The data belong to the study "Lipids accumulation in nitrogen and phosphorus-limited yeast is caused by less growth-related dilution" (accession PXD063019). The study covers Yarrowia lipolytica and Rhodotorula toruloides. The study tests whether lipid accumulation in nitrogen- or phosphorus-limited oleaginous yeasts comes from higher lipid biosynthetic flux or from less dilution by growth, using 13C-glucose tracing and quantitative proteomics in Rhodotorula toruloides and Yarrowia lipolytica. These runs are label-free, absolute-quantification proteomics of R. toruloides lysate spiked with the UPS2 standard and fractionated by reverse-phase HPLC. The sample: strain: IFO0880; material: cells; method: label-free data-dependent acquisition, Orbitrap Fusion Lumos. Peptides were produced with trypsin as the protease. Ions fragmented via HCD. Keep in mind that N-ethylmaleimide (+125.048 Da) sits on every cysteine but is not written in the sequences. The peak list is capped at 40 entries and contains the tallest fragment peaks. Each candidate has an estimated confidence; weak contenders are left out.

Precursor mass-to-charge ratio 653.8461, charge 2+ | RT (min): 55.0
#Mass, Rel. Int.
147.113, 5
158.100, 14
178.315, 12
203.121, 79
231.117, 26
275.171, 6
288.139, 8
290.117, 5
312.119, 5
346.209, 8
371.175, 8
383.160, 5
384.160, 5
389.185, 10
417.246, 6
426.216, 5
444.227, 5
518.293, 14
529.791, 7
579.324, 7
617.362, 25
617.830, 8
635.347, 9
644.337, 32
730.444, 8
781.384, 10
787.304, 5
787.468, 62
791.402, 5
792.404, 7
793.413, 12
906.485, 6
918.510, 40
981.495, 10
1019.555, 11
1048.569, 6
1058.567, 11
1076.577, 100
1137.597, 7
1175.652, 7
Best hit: MVGTMGLVTAAGAK [99%]
Theoretical neutral mass: 1305.6785 Da; Cleavages seen: 12 of 13; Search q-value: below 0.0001; Observed mass: 1305.678 Da
Annotation: 147.113 -> y1 | 275.171 -> y3 | 346.209 -> y4 | 417.246 -> y5 | 518.293 -> y6 | 617.362 -> y7 | 730.444 -> y8 | 787.468 -> y9 | 918.510 -> y10 | 1019.555 -> y11 | 1076.577 -> y12 | 1175.652 -> y13 | 231.117 -> b2 | 288.139 -> b3 | 389.185 -> b4 | 1058.567 -> y12-H2O | 529.791 -> y12-H2O 2+ | 579.324 -> y13-H2O 2+ | 371.175 -> b4-H2O | 203.121 -> a2 | 290.117 -> int GTM